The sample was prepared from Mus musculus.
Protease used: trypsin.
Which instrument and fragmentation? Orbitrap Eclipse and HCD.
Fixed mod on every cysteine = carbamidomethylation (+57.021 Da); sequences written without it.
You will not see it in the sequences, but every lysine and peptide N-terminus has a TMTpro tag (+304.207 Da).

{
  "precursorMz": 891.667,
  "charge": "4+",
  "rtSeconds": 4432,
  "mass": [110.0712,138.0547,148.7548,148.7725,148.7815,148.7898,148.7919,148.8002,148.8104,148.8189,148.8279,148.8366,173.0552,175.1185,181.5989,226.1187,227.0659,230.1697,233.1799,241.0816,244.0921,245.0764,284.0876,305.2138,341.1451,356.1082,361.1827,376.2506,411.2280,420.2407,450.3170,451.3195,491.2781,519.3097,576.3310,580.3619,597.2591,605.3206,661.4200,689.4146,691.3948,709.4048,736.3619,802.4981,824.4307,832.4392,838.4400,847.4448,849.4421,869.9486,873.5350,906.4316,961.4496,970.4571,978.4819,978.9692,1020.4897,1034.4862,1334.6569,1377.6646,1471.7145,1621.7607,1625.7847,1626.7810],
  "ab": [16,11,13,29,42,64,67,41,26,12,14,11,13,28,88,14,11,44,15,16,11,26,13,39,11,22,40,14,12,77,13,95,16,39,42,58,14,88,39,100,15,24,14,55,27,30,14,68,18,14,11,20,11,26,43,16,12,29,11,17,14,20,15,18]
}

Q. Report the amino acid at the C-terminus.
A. Residue: lysine (K).

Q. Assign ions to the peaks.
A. y1 = 451.3195, y2 = 580.3619, y3 = 709.4048, y4 = 824.4307, b2 = 491.2781, b3 = 605.3206, b5 = 849.4421, b6 = 978.4819, b9 = 1334.6569, b10 = 1471.7145, b10++ = 736.3619, b13++ = 906.4316, b14++ = 970.4571, b15++ = 1034.4862, y3-H2O = 691.3948, b6-NH3 = 961.4496, internal-ENP = 341.1451, internal-PQDQQ = 597.2591, H immonium = 110.0712, cleaved tag = 305.2138

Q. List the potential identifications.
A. GENPFEIQDHPQDQQIEGDEEDEEK, confident

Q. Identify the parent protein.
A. DBIRD complex subunit ZNF326 (Znf326, O88291), residues 468 to 492; the same sequence is also encoded elsewhere (other genes: 1).

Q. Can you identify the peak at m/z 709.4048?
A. It is y3 at m/z 709.4048: the last 3 residues (EEK), charge 1+.